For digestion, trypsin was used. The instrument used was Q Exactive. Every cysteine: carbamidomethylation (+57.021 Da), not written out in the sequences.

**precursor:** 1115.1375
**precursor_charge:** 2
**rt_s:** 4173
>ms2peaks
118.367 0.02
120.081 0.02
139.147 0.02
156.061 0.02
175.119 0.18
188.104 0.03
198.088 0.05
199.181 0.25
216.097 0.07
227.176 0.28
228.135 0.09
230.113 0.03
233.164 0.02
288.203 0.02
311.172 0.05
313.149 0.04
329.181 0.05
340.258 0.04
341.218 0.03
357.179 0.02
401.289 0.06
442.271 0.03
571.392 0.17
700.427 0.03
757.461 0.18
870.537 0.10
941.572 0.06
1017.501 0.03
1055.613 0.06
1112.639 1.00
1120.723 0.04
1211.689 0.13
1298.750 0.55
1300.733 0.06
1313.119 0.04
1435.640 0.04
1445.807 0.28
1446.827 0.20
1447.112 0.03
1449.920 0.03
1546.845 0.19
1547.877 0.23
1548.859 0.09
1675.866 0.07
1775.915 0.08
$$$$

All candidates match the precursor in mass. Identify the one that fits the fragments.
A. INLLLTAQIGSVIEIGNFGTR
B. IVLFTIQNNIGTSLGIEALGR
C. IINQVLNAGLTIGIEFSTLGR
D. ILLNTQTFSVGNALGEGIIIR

Option D. Ion types: b and y; matched: 3 for A, 2 for B, 4 for C and 16 for D.

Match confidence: secure
Peaks accounted for:
- y1, 175.119
- y2, 288.203
- y3, 401.289
- y5, 571.392
- y6, 700.427
- y7, 757.461
- y8, 870.537
- y9, 941.572
- y10, 1055.613
- y11, 1112.639
- y12, 1211.689
- y13, 1298.750
- y14, 1445.807
- y15, 1546.845
- b2, 227.176
- b3, 340.258
- a2, 199.181
- int(NT-CO), 188.104
- int(NT-H2O), 198.088
- int(NT), 216.097
- int(LN), 228.135
- int(TQ), 230.113
- int(LNT-H2O), 311.172
- int(LNT), 329.181
- int(LLN), 341.218
- imm F, 120.081